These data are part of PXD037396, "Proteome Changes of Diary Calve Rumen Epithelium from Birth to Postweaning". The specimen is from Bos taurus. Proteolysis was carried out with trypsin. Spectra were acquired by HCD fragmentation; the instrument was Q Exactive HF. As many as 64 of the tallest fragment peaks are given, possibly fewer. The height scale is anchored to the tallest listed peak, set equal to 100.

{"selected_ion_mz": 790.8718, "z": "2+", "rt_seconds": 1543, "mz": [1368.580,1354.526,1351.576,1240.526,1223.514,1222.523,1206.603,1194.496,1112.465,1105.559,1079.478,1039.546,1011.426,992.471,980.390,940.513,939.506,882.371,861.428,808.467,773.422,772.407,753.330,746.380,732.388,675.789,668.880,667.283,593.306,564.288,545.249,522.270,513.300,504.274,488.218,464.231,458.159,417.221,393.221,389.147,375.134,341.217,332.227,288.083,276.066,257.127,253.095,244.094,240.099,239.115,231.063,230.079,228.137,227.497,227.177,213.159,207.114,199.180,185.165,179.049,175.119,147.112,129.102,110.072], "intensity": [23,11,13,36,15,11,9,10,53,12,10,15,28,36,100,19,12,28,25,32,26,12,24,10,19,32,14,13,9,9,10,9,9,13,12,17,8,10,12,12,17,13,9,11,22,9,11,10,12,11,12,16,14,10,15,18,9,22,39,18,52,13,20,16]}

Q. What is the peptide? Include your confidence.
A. LVQQTEEC[+57.0215]AEAFR
Conf.: confident, 99%

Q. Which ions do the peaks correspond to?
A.
175.119 → y1
185.165 → a2
213.159 → b2
341.217 → b3
393.221 → y3
522.270 → y4
593.306 → y5
675.789 → y11-H2O(2+)
753.330 → y6
882.371 → y7
1011.426 → y8
1112.465 → y9
1222.523 → y10-H2O
1223.514 → y10-NH3
1240.526 → y10
1351.576 → y11-NH3
1368.580 → y11

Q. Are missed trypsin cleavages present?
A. None present.

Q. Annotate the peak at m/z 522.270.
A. Ion: y4. m/z: 522.270. Corresponds to the last 4 residues (EAFR), charge 1+.